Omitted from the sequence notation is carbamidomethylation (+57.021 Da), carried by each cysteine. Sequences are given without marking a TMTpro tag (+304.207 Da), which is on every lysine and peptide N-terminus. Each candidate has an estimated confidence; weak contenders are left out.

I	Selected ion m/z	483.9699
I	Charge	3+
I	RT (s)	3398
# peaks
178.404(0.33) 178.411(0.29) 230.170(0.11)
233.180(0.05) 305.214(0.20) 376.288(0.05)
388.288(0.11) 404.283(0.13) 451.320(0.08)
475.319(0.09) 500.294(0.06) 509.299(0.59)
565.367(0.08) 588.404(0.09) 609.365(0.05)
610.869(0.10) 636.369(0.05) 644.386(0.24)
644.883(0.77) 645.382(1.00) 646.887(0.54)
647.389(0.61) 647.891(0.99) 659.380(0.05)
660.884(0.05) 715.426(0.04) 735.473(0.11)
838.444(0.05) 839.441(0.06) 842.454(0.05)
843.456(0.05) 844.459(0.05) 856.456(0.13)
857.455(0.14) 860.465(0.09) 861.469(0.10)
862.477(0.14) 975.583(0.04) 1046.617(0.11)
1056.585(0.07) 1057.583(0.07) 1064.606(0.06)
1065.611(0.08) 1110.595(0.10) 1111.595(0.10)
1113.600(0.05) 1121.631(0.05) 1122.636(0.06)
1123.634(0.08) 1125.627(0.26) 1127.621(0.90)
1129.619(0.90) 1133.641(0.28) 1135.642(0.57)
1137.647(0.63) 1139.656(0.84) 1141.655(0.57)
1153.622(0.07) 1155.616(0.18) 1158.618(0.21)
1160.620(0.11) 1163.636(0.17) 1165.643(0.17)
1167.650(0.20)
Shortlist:
1) VAIFIEK, carrying a sodium ion in place of a proton (+21.982 Da) at an undetermined site, probability 40%
2) something else, probability 60%
Precursor neutral mass: 1448.888 Da
Peak annotations: y1+ (451.320); y3+ (715.426); y5+ (975.583); y6+ (1046.617); b1+ (404.283); b2+ (475.319); b3+ (588.404); b4+ (735.473); a1+ (376.288); intact tag (305.214)

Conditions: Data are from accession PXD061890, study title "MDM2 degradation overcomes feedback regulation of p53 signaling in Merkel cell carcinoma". Material from Homo sapiens was analysed. The digestion used trypsin. Run on Orbitrap Fusion Lumos, fragmented with HCD.